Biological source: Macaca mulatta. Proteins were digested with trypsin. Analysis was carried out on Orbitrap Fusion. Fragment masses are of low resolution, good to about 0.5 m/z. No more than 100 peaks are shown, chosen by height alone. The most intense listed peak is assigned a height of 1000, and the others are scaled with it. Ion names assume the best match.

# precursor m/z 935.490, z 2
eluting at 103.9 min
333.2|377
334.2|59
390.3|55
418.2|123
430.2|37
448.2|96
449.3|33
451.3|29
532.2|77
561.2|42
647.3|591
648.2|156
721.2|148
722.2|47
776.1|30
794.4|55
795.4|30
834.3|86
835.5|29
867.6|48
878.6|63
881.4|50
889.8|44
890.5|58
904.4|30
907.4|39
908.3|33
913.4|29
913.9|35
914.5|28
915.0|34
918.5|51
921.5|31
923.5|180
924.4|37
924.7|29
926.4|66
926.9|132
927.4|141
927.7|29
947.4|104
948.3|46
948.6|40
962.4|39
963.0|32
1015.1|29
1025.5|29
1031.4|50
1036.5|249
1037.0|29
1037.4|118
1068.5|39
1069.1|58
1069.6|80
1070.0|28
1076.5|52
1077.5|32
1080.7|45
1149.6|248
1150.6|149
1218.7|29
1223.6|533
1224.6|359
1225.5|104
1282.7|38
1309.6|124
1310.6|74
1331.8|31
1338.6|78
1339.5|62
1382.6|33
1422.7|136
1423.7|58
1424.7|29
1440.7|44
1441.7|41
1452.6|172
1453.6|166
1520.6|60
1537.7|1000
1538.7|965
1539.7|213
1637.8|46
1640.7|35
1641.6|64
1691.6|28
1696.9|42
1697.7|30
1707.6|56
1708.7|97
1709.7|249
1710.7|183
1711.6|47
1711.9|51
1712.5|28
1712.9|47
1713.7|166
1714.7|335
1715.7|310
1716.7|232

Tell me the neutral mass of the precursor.
The neutral mass is 1868.965 Da, from (m/z − 1.00728) × 2.

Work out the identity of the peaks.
[(333.2, "y3"), (390.3, "a1"), (418.2, "b1"), (430.2, "y4-H2O"), (448.2, "y4"), (449.3, "y4 isotope"), (532.2, "b2"), (561.2, "y5"), (647.3, "b3"), (648.2, "b3 isotope"), (721.2, "y6"), (722.2, "y6 isotope"), (794.4, "b4"), (795.4, "b4 isotope"), (834.3, "y7"), (835.5, "y7 isotope"), (923.5, "b5"), (924.4, "b5 isotope"), (927.4, "p-NH3++"), (947.4, "y8"), (948.3, "y8 isotope"), (1036.5, "b6"), (1076.5, "y9"), (1077.5, "y9 isotope"), (1149.6, "b7"), (1150.6, "b7 isotope"), (1223.6, "y10"), (1224.6, "y10 isotope"), (1309.6, "b8"), (1310.6, "b8 isotope"), (1338.6, "y11"), (1339.5, "y11 isotope"), (1422.7, "b9"), (1423.7, "b9 isotope"), (1452.6, "y12"), (1453.6, "y12 isotope"), (1520.6, "b10-NH3"), (1537.7, "b10"), (1538.7, "b10 isotope")]

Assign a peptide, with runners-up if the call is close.
[+304.2071]-LNDFELLC[+57.0215]LDGTR
Match confidence: confident

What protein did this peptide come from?
Lactotransferrin (LTF, F7BYZ5), residues 624 to 636; number of other genes with the same peptide: 1.

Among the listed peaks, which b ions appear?
b1, b2, b3, b4, b5, b6, b7, b8, b9 and b10.

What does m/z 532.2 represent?
The ion b2 accounts for m/z 532.2: the first 2 residues (LN), charge 1+.